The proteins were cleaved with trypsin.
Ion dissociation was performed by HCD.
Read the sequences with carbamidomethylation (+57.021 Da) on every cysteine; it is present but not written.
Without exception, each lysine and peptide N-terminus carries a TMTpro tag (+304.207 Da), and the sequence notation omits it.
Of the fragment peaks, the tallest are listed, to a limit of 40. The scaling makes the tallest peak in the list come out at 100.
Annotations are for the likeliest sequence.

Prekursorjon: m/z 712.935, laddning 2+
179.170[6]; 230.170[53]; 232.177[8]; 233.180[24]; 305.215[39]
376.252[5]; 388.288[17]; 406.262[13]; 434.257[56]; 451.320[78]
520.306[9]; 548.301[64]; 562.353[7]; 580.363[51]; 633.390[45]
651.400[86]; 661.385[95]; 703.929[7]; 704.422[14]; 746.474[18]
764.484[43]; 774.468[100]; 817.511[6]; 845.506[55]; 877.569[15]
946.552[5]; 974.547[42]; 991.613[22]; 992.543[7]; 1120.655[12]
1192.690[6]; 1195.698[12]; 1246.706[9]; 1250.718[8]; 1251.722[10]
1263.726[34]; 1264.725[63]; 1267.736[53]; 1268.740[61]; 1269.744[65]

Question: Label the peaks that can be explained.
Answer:
774.468: b4
661.385: b3
651.400: y3
451.320: y1
548.301: b2
434.257: b1
845.506: b5
580.363: y2
633.390: a3
764.484: y4
974.547: b6
305.215: tag ion
991.613: y6
746.474: y4-H2O
877.569: y5
704.422: parent-NH3++
406.262: a1
520.306: a2
703.929: parent-H2O++
562.353: y2-H2O
817.511: a5
946.552: a6

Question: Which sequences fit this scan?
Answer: ENLLAEK (almost certain, 99%)

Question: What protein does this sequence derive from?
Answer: Dolichyl-diphosphooligosaccharide--protein glycosyltransferase subunit TUSC3 (TUSC3, Q13454, Homo sapiens), residues 46 to 52.

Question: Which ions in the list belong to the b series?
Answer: b1, b2, b3, b4, b5 and b6.